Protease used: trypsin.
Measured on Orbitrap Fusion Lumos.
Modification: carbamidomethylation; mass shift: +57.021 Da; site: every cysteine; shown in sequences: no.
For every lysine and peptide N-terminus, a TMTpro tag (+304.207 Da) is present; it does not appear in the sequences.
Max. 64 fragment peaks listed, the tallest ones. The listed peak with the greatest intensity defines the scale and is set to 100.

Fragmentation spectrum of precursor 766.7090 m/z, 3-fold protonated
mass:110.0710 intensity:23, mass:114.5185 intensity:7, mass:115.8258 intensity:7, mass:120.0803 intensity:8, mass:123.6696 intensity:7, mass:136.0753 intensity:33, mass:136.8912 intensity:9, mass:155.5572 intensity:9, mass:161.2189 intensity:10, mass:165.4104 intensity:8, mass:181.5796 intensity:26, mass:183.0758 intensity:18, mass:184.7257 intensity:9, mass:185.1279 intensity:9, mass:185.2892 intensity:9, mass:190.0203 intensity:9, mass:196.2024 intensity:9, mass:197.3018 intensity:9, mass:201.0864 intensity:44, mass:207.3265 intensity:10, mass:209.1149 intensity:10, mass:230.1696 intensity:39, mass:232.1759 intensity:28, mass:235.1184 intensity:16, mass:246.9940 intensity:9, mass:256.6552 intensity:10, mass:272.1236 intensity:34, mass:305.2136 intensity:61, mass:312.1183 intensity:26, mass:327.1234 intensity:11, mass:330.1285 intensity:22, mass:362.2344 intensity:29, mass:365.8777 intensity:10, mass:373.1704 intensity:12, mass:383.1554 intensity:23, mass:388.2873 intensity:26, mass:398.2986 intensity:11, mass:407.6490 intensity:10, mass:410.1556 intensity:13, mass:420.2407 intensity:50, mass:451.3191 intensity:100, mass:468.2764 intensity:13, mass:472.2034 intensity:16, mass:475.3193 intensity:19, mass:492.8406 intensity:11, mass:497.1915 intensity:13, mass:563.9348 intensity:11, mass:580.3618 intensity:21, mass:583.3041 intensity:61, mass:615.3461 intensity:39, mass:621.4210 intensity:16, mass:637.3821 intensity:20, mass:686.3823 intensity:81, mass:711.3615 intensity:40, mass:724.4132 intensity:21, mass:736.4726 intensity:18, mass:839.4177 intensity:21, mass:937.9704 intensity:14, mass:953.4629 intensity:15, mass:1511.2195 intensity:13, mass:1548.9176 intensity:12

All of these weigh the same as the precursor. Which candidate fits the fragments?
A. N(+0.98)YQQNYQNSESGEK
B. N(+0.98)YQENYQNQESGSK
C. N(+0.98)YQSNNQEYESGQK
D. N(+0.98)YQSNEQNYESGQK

Choice A (N(+0.98)YQQNYQNSESGEK). b and y ions matched in the spectrum: 9 for A, 4 for B, 4 for C and 4 for D.

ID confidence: secure, 99%
Assignments: 451.3191: y1+ +K, 580.3618: y2+ +E, 637.3821: y3+ +G, 724.4132: y4+ +S, 420.2407: b1+ +N(+0.98), 583.3041: b2+ +Y, 711.3615: b3+ +Q, 839.4177: b4+ +Q, 953.4629: b5+ +N, 136.0753: Y immonium, 305.2136: cleaved tag